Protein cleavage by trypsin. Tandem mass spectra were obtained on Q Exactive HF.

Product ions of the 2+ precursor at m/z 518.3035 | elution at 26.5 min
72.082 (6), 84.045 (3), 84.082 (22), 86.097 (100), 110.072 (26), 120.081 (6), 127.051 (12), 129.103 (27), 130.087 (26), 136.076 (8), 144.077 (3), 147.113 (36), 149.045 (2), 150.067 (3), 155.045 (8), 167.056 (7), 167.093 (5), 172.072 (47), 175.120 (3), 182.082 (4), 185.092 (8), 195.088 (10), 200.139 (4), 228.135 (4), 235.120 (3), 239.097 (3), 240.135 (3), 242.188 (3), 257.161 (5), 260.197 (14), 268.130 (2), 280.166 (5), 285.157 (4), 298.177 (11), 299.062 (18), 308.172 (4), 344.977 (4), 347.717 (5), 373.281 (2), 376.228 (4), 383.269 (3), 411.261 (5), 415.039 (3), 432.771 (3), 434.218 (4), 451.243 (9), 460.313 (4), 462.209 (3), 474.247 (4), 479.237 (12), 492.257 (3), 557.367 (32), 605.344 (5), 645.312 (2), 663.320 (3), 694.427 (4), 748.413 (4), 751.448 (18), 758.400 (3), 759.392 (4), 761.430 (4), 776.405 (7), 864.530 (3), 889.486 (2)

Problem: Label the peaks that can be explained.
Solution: 84.082 Imm-K-NH3 | 86.097 Imm-L/I | 110.072 Imm-H | 129.103 y1-H2O | 130.087 y1-NH3 | 144.077 a2 | 147.113 y1 | 155.045 b2-NH3 | 167.093 GH-CO internal | 172.072 b2 | 185.092 PS internal | 195.088 GH internal | 200.139 NI-CO internal | 228.135 NI internal | 235.120 HP internal | 242.188 y2-H2O | 257.161 a3 | 260.197 y2 | 268.130 b3-NH3 | 280.166 PSI-H2O internal | 285.157 b3 | 298.177 PSI internal | 308.172 IGH internal | 347.717 y6^2 | 373.281 y3 | 376.228 y7^2 | 411.261 PSIL internal | 432.771 y8^2 | 451.243 a5 | 460.313 y4 | 462.209 b5-NH3 | 479.237 b5 | 557.367 y5 | 645.312 b7-H2O | 663.320 b7 | 694.427 y6 | 748.413 a8 | 751.448 y7 | 758.400 b8-H2O | 776.405 b8 | 864.530 y8 | 889.486 b9

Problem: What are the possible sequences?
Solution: GNIGHPSILK - 0.99

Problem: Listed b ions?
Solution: b2, b3, b5, b7, b8 and b9.

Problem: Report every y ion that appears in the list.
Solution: y1, y2, y3, y4, y5, y6, y7 and y8.